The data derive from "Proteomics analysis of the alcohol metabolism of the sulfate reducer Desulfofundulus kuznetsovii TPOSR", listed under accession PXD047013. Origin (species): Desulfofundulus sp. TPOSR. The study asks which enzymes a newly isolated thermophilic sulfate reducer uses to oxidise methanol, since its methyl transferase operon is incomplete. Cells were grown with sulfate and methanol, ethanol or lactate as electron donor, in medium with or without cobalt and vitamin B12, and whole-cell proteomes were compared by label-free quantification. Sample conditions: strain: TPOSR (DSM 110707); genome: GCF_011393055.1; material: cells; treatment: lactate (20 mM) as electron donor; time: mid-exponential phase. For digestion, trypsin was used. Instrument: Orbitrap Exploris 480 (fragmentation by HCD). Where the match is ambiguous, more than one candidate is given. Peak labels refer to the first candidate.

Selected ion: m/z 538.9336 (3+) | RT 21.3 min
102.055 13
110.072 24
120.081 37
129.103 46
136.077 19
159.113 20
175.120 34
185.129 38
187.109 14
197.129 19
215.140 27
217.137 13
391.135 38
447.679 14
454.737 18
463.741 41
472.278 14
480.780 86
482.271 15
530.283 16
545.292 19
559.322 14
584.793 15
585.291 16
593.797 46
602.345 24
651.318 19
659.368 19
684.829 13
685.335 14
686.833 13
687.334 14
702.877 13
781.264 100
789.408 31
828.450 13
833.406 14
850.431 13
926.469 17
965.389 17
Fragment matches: 175.120: y1; 559.322: y5; 789.408: y7; 926.469: y8; 463.741: y8++; 593.797: y10++; 651.318: y11++; 686.833: y12++; 454.737: y8-H2O++; 584.793: y10-H2O++; 585.291: y10-NH3++; 102.055: a1; 215.140: a2; 110.072: H immonium; 136.077: Y immonium; 687.334: y12++ isotope
Peptide call: ELADPYHTESSIPR, 99%
Mods: none
Molecular formula: C70H107N19O25
Explained intensity: 36%
Backbone bonds with an ion: 7 of 13
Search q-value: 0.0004
Precursor neutral mass: 1613.779 Da